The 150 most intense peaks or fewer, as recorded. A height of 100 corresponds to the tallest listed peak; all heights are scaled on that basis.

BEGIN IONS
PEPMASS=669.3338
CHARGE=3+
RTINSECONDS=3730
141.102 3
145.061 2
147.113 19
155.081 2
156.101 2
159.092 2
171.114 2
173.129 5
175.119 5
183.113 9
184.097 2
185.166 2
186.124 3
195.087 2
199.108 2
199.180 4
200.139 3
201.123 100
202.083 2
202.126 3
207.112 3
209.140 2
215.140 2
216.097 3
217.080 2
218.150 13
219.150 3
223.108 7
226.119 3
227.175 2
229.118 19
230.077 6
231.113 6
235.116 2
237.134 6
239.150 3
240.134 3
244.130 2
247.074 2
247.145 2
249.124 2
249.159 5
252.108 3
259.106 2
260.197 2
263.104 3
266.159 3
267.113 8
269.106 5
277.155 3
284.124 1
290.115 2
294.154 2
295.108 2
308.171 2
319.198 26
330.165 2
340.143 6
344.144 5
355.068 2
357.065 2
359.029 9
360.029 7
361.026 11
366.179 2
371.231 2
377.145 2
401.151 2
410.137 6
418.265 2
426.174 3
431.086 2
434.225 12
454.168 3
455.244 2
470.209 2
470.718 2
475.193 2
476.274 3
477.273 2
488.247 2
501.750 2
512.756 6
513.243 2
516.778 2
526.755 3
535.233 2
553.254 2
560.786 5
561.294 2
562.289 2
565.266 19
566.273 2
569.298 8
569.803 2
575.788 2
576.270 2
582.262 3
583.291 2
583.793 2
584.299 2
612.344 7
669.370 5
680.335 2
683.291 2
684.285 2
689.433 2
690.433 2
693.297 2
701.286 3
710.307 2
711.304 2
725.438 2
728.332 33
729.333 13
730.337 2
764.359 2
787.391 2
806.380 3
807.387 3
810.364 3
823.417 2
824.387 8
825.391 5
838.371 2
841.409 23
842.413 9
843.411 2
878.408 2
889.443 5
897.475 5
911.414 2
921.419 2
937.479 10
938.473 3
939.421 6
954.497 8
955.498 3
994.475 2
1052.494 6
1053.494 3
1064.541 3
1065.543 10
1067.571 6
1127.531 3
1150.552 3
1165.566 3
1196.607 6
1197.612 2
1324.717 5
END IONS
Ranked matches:
* DLDSNHKELLLYMDTAK - 0.99
Calculated mass: 2004.9826 Da | Precursor error: -1.5 ppm | Share of listed intensity explained: 59% | Backbone bonds with an ion: 13 of 16 | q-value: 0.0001 | From protein: Uncharacterized protein (DPMN_117771, A0A9D4JPL9) | Location: 723-739 | Species: Dreissena polymorpha | Precursor neutral mass: 2004.980 Da
Peak annotations: y1+ = 147.113; int LL-CO = 199.180; y2-H2O+ = 200.139; a2+ = 201.123; int SN = 202.083; a2+ isotope = 202.126; int DT = 217.080; y2+ = 218.150; int LL = 227.175; b2+ = 229.118; int MD = 247.074; int LY-CO = 249.159; int NH = 252.108; int HK = 266.159; int LY = 277.155; int YM = 295.108; y3+ = 319.198; b3+ = 344.144; int KEL = 371.231; int YMD = 410.137; y4+ = 434.225; int DSNH = 454.168; b8++ = 470.209; b9++ = 526.755; y5+ = 565.266; y5+ isotope = 566.273; b10++ = 583.291; b10++ isotope = 583.793; b10++ 2nd isotope = 584.299; y6-H2O+ = 710.307; y6-NH3+ = 711.304; y6+ = 728.332; y6+ isotope = 729.333; y6+ 2nd isotope = 730.337; b7+ = 810.364; y7-H2O+ = 823.417; y7-NH3+ = 824.387; y7-NH3+ isotope = 825.391; y7+ = 841.409; y7+ isotope = 842.413; y7+ 2nd isotope = 843.411; y15++ = 889.443; b8-H2O+ = 921.419; y8-NH3+ = 937.479; b8+ = 939.421; y8+ = 954.497; y8+ isotope = 955.498; b9+ = 1052.494; b9+ isotope = 1053.494; y9+ = 1067.571; b10+ = 1165.566; y10+ = 1196.607; y10+ isotope = 1197.612; y11+ = 1324.717

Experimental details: Organism: Dreissena polymorpha. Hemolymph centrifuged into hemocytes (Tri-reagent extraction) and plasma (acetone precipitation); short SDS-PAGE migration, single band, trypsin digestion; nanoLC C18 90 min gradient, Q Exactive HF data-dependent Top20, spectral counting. Enzyme used for proteolysis: trypsin. MS/MS acquired on Q Exactive HF.